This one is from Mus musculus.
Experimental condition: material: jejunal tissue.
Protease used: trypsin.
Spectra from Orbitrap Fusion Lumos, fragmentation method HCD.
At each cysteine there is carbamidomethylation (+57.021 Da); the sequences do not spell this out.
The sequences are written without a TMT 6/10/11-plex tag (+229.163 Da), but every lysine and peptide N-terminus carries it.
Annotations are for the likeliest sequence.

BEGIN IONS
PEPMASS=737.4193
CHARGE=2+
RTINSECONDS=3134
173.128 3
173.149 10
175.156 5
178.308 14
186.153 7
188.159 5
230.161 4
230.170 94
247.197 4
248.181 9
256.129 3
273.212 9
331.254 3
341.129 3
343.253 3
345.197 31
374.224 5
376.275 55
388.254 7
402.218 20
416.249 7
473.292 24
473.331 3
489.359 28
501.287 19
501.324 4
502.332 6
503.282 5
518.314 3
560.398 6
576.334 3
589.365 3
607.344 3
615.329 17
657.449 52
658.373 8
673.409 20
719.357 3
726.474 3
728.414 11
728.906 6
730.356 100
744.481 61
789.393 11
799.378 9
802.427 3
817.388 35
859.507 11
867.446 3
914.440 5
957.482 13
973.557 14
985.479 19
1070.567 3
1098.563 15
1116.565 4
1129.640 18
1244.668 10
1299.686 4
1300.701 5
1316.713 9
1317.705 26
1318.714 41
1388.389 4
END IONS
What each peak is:
730.356	b5
230.170	intact tag
744.481	y5
376.275	y1
657.449	y4
817.388	b6
345.197	b1
489.359	y2
473.292	a3
402.218	b2
985.479	b8
501.287	b3
1129.640	y9
615.329	b4
1098.563	b9
973.557	y7
957.482	a8
789.393	a6
859.507	y6
728.414	precursor-H2O(2+)
799.378	b6-H2O
728.906	precursor-NH3(2+)
560.398	y3
914.440	b7
374.224	a2
1070.567	a9
726.474	y5-H2O
256.129	internal SPA
Peptide: DGVNDSPALK - 0.99
Modifications: only the fixed ones; Monoisotopic mass: 1472.8241 Da; Precursor error: -0.0 ppm; Termini: one end was not made by the enzyme